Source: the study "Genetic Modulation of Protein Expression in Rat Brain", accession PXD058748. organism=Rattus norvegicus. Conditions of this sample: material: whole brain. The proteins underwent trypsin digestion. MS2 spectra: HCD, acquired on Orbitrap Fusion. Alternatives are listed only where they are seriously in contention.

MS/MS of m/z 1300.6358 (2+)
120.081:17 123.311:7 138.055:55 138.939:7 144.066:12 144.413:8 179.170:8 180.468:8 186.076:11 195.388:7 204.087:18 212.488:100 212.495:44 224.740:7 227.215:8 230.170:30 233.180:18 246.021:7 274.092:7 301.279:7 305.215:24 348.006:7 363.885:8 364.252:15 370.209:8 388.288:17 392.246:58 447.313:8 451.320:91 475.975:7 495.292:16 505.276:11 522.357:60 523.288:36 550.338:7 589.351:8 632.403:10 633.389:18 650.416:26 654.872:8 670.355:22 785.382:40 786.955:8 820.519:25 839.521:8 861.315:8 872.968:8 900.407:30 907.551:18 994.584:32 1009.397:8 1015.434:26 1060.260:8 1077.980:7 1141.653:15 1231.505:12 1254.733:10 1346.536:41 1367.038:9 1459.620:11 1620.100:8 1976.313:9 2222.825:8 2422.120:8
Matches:
1) (tmtpro)-SMFDDDTDDIFSSGLQAK(tmtpro) (prob. 0.99)
Modified residues: a TMTpro tag on the N-terminus and a TMTpro tag on K18
Precursor mass error: -1.5 ppm
Matched intensity: 56%
Bond coverage: 15 of 17
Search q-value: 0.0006
Measured neutral mass: 2599.257 Da
Stretches of unproven order: T7-D8, G14-L15
Peaks accounted for: 120.08 imm(F), 305.22 intact tag, 364.25 a1, 370.21 internal-GLQA, 392.25 b1, 451.32 y1, 495.29 a2, 505.28 b2-H2O, 522.36 y2, 523.29 b2, 632.40 y3-H2O, 633.39 y3-NH3, 650.42 y3, 670.36 b3, 785.38 b4, 820.52 y5, 900.41 b5, 907.55 y6, 994.58 y7, 1015.43 b6, 1141.65 y8, 1231.51 b8, 1254.73 y9, 1346.54 b9, 1459.62 b10